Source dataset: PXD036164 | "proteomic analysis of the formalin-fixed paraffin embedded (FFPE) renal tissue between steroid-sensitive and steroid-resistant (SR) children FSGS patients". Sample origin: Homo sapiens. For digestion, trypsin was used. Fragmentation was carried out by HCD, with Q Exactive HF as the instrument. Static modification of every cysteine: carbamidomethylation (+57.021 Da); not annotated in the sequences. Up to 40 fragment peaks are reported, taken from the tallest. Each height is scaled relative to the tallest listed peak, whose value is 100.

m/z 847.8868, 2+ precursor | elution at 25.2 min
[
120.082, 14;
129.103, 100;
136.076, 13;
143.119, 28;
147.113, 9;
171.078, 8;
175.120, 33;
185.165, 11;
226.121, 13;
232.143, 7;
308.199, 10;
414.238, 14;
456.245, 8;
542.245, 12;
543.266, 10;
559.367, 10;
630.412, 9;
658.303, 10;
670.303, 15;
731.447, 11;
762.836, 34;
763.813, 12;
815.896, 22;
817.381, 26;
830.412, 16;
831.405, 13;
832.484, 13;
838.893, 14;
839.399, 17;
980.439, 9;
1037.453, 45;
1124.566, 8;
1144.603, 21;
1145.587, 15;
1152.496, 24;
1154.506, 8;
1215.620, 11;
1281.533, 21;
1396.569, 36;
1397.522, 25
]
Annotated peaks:
1037.45	y8
1396.57	y11
762.84	y12++
175.12	y1
143.12	a2
817.38	y6
1152.50	y9
1281.53	y10
839.40	p-H2O++ M+1
670.30	y5
120.08	immonium F
838.89	p-H2O++
414.24	b4
136.08	immonium Y
542.25	y4
658.30	b6
980.44	y7
232.14	y2
Best match: GIKDEDGYFQFM[+31.9898]GR (0.90)
Mods: dioxidation on M12; Molecular formula: C74H107N19O25S; Explained intensity: 51%; Backbone bonds with an ion: 11 of 13; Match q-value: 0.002; Measured neutral mass: 1693.759 Da